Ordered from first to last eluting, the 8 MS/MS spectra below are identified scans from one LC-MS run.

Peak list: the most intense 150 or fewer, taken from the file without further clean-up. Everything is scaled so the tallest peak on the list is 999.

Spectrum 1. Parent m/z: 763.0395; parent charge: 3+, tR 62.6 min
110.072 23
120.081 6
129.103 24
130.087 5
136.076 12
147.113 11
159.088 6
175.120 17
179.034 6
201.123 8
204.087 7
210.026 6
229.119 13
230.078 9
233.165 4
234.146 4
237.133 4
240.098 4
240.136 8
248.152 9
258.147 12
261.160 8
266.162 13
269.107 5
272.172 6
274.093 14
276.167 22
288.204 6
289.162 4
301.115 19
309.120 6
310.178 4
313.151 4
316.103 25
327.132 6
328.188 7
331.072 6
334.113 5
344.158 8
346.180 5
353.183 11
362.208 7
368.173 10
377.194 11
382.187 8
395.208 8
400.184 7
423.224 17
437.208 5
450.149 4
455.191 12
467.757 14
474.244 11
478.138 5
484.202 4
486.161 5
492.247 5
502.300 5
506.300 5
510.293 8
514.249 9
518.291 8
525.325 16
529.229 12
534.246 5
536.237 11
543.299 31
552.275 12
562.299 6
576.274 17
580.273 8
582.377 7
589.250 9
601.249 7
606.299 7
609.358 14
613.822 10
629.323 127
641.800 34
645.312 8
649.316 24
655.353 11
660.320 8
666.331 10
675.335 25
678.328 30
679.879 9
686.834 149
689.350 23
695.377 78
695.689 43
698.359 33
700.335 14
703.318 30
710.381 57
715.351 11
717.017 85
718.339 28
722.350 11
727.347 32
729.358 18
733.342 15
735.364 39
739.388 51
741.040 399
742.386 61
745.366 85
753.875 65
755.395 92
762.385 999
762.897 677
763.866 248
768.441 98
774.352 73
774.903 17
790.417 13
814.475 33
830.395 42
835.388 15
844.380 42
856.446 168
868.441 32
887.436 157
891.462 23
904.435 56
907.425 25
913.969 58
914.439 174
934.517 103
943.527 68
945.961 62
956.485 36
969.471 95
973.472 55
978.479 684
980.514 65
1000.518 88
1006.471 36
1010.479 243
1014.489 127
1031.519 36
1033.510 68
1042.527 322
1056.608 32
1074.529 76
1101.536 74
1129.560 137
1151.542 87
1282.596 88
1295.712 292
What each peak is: y(1) at 175.120; y(2) at 276.167; y(4) at 518.291; y(5) at 655.353; y(6) at 768.441; y(8) at 980.514; y(12) 2+ at 742.386; y(15) 2+ at 945.961; y(16) 2+ at 1010.479; y(17) 2+ at 1074.529; b(2) at 266.162; b(3) at 395.208; y(16)-CH4SO 2+ at 978.479; y(17)-CH4SO 2+ at 1042.527; b(2)-H2O at 248.152; b(3)-H2O at 377.194; precursor-CH4SO 3+ at 741.040; H immonium at 110.072; Y immonium at 136.076
Sequence: HKEDYESLM(+15.99)RPDLHLETR at M+2
Confidence: 90%
Calculated mass: 2284.0906 Da; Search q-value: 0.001; From protein: Eukaryotic translation initiation factor 3 subunit 10, putative (BN1205_047740, B9PUT9)

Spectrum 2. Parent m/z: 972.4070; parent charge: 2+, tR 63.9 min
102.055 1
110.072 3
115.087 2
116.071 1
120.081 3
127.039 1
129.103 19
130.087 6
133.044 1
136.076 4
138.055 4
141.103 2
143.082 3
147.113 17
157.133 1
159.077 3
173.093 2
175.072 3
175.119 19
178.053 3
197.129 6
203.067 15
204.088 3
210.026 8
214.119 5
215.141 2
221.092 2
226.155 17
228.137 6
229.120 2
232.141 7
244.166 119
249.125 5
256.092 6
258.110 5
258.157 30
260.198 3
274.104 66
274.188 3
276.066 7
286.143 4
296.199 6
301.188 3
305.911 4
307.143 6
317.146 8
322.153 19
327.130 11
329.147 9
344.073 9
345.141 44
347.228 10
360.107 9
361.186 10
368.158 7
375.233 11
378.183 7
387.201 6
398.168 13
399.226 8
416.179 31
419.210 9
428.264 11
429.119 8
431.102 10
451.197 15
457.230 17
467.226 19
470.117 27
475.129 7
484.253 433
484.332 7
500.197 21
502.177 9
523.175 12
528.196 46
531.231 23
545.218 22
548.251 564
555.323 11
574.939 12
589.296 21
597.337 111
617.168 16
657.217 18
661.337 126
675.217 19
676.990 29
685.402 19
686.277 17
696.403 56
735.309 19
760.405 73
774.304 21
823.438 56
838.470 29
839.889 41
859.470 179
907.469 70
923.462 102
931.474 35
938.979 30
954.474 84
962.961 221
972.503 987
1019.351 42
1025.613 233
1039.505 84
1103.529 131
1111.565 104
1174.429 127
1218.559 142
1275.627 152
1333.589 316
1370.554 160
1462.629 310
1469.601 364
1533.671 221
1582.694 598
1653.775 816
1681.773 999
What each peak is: y(1) at 175.119; y(2) at 322.153; y(3) at 451.197; y(4) at 548.251; y(5) at 661.337; y(6) at 760.405; y(7) at 923.462; b(2) at 203.067; b(3) at 274.104; b(4) at 345.141; b(5) at 416.179; b(6) at 545.218; b(10) at 1019.351; y(2)-CH4SO at 258.157; y(3)-CH4SO at 387.201; y(4)-CH4SO at 484.253; y(5)-CH4SO at 597.337; y(6)-CH4SO at 696.403; y(7)-CH4SO at 859.470; y(10)-CH4SO at 1218.559; y(11)-CH4SO at 1333.589; y(12)-CH4SO at 1462.629; y(13)-CH4SO at 1533.671; b(3)-H2O at 256.092; b(4)-H2O at 327.130; b(5)-H2O at 398.168; a(2) at 175.072; a(4) at 317.146; E immonium at 102.055; Y immonium at 136.076
Sequence: SDAAAEDDEDYVIPEM(+15.99)R at M+2
Confidence: 99%
Calculated mass: 1940.7946 Da; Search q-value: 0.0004; From protein: Chloride channel, nucleotide-sensitive, 1A,putative (BN1205_087280, A0A125YNK8)

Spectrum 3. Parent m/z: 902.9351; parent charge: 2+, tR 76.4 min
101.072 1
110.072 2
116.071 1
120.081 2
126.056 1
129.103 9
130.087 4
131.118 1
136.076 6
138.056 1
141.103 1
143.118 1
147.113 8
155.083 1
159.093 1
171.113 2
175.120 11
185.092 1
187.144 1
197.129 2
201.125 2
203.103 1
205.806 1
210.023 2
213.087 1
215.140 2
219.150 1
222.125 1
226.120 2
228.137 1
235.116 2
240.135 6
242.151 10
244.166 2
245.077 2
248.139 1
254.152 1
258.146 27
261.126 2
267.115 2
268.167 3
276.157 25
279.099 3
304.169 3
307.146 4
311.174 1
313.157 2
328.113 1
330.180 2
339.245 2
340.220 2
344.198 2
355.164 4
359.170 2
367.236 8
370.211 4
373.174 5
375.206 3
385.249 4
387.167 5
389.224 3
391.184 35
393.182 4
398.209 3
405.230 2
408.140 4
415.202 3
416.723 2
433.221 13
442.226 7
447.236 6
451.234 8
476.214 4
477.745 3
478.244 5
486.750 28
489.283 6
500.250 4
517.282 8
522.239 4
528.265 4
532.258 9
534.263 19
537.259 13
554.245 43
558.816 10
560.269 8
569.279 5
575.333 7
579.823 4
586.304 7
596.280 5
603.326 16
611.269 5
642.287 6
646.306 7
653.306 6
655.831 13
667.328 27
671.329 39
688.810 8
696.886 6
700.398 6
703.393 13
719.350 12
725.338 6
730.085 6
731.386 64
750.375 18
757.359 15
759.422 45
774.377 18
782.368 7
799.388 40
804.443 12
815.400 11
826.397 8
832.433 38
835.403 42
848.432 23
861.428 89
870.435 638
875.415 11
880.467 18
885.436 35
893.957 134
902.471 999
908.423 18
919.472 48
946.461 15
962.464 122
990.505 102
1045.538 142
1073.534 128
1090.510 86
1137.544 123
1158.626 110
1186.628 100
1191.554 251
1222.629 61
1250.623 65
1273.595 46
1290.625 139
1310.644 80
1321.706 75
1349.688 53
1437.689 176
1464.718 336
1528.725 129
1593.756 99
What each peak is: y(1) at 147.113; y(2) at 276.157; y(3) at 391.184; y(4) at 554.245; y(5) at 667.328; b(3) at 433.221; b(5) at 603.326; b(6) at 731.386; b(7) at 832.433; b(7) 2+ at 416.723; b(8) at 919.472; b(9) at 990.505; b(10) at 1137.544; b(10) 2+ at 569.279; b(11) at 1250.623; b(13) at 1528.725; y(1)-H2O at 129.103; y(1)-NH3 at 130.087; y(2)-H2O at 258.146; y(3)-H2O at 373.174; b(5)-NH3 at 586.304; b(7)-NH3 at 815.400; b(8)-H2O 2+ at 451.234; b(9)-H2O 2+ at 486.750; b(10)-CH4SO at 1073.534; b(10)-H2O 2+ at 560.269; b(11)-CH4SO at 1186.628; b(12)-CH4SO at 1349.688; b(13)-CH4SO at 1464.718; b(14)-CH4SO at 1593.756; a(3) at 405.230; a(5) at 575.333; a(6) at 703.393; a(7) at 804.443; a(11) at 1222.629; precursor-CH4SO 2+ at 870.435; Q immonium at 101.072; F immonium at 120.081; Y immonium at 136.076
Sequence: RFEGLQTSAM(+15.99)LYDEK at M+1
Confidence: 99%
Calculated mass: 1802.8509 Da; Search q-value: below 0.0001

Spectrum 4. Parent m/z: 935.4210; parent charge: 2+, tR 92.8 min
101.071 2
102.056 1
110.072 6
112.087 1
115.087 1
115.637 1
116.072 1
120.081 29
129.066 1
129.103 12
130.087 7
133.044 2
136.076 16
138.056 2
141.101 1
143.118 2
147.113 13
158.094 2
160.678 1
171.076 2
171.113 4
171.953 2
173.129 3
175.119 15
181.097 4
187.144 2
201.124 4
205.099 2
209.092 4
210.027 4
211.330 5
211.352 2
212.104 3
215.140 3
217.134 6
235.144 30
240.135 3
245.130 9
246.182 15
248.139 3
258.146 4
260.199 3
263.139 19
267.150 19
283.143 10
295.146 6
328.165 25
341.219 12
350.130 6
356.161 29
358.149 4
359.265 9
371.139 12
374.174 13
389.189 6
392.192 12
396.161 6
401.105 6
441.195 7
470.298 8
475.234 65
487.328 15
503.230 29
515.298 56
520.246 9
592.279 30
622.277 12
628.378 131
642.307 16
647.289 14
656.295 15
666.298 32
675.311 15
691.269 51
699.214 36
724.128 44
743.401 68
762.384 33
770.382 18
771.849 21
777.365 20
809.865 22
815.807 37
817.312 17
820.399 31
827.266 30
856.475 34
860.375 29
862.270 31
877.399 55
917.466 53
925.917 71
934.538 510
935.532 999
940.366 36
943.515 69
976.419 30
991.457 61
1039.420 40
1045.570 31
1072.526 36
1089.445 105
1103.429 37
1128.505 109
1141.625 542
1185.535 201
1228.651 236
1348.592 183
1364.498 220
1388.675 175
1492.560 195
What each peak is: y(1) at 147.113; y(2) at 246.182; y(3) at 359.265; y(4) at 487.328; y(6) at 762.384; y(8) at 991.457; y(9) at 1128.505; y(10) at 1185.535; y(11) at 1348.592; b(3) at 374.174; y(1)-H2O at 129.103; y(1)-NH3 at 130.087; y(4)-NH3 at 470.298; b(2)-H2O at 209.092; b(3)-H2O at 356.161; b(4)-H2O at 503.230; b(5)-H2O at 666.298; b(7)-H2O at 860.375; b(9)-H2O at 1089.445; b(11)-H2O at 1364.498; b(12)-H2O at 1492.560; a(1) at 102.056; precursor-H2O 2+ at 925.917; int QLV at 341.219; int YGH at 358.149; Q immonium at 101.071; H immonium at 110.072; F immonium at 120.081; C(cam) immonium at 133.044; Y immonium at 136.076
Sequence: EPFFYGHDNC(+57.02)DQLVK at M+1
Confidence: 99%
Calculated mass: 1867.8199 Da; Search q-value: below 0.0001; From protein: non-specific serine/threonine protein kinase (BN1205_049920, B9QP11)

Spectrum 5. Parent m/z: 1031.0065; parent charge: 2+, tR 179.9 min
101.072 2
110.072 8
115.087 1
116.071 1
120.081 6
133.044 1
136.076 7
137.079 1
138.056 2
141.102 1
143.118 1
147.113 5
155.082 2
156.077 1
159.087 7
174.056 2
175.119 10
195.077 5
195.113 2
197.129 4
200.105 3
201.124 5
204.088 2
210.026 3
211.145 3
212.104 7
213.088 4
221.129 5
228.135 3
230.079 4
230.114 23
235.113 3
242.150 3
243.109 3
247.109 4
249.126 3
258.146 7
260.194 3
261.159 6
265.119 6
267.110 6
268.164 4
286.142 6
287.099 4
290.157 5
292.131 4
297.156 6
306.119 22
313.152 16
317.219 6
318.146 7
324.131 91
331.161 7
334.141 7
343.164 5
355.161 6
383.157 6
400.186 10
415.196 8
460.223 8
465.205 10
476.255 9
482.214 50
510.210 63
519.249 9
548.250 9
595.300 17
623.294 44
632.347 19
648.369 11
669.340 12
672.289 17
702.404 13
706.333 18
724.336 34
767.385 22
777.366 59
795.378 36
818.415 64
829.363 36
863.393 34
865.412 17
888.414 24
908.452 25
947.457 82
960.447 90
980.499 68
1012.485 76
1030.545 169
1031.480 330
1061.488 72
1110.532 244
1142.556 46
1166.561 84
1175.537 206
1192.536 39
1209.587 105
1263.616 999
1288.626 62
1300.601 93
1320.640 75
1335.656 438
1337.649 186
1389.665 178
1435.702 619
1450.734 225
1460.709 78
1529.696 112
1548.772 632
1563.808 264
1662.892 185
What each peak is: y(1) at 175.119; y(8) at 980.499; y(10) at 1166.561; y(11) at 1263.616; y(13) at 1435.702; y(14) at 1548.772; b(3) at 324.131; b(4) at 510.210; b(5) at 623.294; b(6) at 724.336; b(7) at 795.378; b(3)-H2O at 306.119; b(6)-H2O at 706.333; b(7)-H2O at 777.366; a(4) at 482.214; a(5) at 595.300; a(7) at 767.385; int PG at 155.082; int QA at 200.105; int FL at 261.159; int EH at 267.110; int APGE at 355.161; Q immonium at 101.072; H immonium at 110.072; F immonium at 120.081; C(cam) immonium at 133.044
Sequence: GEHWLTAPGEC(+57.02)VSQAFLR at M+3
Confidence: 90%
Calculated mass: 2056.9789 Da; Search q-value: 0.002

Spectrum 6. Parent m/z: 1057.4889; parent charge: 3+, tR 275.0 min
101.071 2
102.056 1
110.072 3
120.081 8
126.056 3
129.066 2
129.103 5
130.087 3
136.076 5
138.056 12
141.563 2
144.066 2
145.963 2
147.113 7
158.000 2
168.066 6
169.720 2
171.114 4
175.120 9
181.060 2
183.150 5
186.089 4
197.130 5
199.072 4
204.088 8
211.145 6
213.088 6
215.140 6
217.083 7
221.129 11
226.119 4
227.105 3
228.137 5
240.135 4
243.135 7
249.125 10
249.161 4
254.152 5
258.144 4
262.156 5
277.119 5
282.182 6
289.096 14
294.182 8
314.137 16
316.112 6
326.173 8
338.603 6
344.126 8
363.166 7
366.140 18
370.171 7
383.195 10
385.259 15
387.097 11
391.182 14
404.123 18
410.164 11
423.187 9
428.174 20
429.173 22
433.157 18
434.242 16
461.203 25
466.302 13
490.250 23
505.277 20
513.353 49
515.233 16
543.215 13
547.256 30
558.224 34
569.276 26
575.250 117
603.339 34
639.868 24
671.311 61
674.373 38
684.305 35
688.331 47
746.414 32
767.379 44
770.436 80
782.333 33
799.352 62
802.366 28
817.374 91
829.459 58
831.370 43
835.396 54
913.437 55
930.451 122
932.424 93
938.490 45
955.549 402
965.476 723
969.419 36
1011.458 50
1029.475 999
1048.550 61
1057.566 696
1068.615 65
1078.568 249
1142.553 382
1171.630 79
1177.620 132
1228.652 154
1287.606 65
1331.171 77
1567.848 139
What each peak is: y(1) at 147.113; y(2) at 294.182; y(5) at 569.276; y(6) at 684.305; y(7) at 831.370; y(8) at 932.424; y(9) at 1029.475; y(9) 2+ at 515.233; y(10) at 1142.553; b(2) at 243.135; b(7) at 817.374; b(8) at 930.451; y(1)-H2O at 129.103; y(1)-NH3 at 130.087; y(4)-CH4SO at 434.242; y(5)-CH4SO at 505.277; y(9)-CH4SO at 965.476; y(9)-H2O at 1011.458; y(11)-CH4SO at 1177.620; b(7)-H2O at 799.352; b(8)-NH3 at 913.437; a(2) at 215.140; int PDT at 314.137; int TNF at 363.166; int DC(+57.02)Q at 404.123; int TSED at 433.157; int PTFD at 461.203; int PDTNF at 575.250; int PDTNFI at 688.331; Q immonium at 101.071; E immonium at 102.056; F immonium at 120.081
Sequence: LEPDTNFIFETSEDC(+57.02)QVLPTFDAM(+15.99)GFK at M+3
Confidence: 90%
Calculated mass: 3166.4151 Da; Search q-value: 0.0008; From protein: RNA helicase (BN1205_077710, B9PLI2)

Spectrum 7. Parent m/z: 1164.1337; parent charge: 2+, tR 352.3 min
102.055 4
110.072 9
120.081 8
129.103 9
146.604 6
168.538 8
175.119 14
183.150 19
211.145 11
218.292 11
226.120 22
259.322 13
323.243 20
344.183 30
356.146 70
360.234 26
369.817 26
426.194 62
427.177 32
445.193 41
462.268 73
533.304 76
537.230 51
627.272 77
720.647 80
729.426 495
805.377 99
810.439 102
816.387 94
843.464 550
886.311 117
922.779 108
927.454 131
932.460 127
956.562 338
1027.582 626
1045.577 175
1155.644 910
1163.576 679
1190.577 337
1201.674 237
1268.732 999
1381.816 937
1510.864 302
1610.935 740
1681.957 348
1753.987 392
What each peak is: y(1) at 175.119; y(4) at 462.268; y(5) at 533.304; y(7) at 729.426; y(8) at 843.464; y(9) at 956.562; y(10) at 1027.582; y(11) at 1155.644; y(12) at 1268.732; y(13) at 1381.816; y(15) at 1610.935; y(16) at 1681.957; b(8) at 816.387; b(4)-H2O at 426.194; b(4)-NH3 at 427.177; b(6)-NH3 at 627.272; int SEVE at 445.193; E immonium at 102.055
Sequence: QSEVEAATQLLQALNPVASLSR at M+2
Confidence: 98%
Calculated mass: 2324.2336 Da; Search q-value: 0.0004; From protein: CobW/P47K family domain-containing protein (BN1205_021350, B6KDS7)

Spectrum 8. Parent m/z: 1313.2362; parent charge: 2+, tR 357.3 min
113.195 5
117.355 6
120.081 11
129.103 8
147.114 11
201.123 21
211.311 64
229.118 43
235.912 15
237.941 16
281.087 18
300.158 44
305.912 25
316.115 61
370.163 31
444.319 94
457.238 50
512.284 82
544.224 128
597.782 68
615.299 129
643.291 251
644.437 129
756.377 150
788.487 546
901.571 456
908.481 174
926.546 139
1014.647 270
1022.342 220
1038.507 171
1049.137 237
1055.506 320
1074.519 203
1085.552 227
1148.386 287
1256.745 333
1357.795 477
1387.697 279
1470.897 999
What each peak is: y(1) at 147.114; y(4) at 444.319; y(6) at 644.437; y(8) at 788.487; y(9) at 901.571; y(10) at 1014.647; y(12) at 1256.745; y(13) at 1357.795; y(14) at 1470.897; b(2) at 229.118; b(3) at 300.158; b(5) at 544.224; b(6) at 643.291; b(7) at 756.377; b(10) at 1055.506; y(1)-H2O at 129.103; y(18)-NH3 2+ at 926.546; a(2) at 201.123; a(6) at 615.299; int AED at 316.115; int LTNQ at 457.238
Sequence: DLAEDVLGNQVLTNQIIGSTVLALK at M+1
Confidence: 99%
Calculated mass: 2623.4432 Da; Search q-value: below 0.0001; From protein: Uncharacterized protein (BN1205_093740, B6KA39)

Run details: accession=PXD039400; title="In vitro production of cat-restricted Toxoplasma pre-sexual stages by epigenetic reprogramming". The study's record names Homo sapiens and Toxoplasma gondii RH. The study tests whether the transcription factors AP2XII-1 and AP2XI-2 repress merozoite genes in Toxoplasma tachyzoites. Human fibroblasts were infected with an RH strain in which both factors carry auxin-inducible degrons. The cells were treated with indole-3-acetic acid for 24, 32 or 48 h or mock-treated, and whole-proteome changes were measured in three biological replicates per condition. Experimental condition: strain: RH AP2XII-1 mAID / AP2XI-2 mAID; material: infected human foreskin fibroblast cells; genotype: AP2XII-1 and AP2XI-2 conditional double knockdown (auxin-inducible degron); treatment: indole-3-acetic acid (AP2 depletion); time: 48 h; medium: DMEM with 10% fetal bovine serum. Digestion of the proteins employed trypsin. Measured on Q Exactive HF.